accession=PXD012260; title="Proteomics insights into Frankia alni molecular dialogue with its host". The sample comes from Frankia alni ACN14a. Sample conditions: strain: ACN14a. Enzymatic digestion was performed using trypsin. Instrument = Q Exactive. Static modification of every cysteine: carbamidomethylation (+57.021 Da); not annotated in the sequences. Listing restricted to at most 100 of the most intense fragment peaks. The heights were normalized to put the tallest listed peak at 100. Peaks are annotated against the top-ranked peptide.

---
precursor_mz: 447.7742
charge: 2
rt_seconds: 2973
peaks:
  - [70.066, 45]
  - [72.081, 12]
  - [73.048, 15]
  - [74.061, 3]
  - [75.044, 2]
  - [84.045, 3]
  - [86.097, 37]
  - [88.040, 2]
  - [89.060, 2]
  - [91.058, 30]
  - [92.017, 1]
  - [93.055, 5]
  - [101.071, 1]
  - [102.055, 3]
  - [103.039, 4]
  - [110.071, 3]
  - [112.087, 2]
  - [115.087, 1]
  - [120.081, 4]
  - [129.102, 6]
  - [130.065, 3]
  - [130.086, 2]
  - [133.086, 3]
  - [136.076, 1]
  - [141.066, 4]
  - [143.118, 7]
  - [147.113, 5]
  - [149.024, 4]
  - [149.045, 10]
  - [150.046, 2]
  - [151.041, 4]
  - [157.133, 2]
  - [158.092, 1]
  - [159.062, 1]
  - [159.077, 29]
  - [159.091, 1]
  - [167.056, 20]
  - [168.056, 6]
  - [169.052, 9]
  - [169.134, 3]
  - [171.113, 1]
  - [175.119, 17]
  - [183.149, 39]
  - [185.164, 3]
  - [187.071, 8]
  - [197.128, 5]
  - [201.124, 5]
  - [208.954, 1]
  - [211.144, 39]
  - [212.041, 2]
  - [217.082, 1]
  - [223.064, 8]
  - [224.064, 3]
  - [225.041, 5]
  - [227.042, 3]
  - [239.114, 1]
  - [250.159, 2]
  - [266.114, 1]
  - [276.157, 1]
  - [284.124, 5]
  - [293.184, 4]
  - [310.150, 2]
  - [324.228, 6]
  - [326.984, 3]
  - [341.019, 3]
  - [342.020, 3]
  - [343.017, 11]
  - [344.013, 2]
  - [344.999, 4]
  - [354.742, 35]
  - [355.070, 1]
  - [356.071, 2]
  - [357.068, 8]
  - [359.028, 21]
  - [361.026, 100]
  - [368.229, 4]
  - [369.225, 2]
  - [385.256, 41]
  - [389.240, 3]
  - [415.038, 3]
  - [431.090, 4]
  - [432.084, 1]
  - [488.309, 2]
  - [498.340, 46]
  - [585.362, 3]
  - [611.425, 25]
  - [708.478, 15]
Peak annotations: {"Imm-P": 70.066, "Imm-L/I": 86.097, "a(1)": 88.040, "Imm-R-NH3": 112.087, "y(1)-NH3": 158.092, "a(2)": 159.077, "y(1)": 175.119, "b(2)": 187.071, "b(3)-H2O": 266.114, "b(3)": 284.124, "int. PLL": 324.228, "y(6)++": 354.742, "y(3)-NH3": 368.229, "y(3)": 385.256, "y(4)": 498.340, "y(5)": 611.425, "y(6)": 708.478}
Likeliest peptide: DAPLLPLR [99%]
Modified residues: none; Molecular formula: C41H71N11O11; Intensity explained: 40%; Cleavages seen: 5 of 7; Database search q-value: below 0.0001; From protein: DNA helicase (FRAAL5977, Q0RD71); Order taken from the database: D1-A2, P6-L7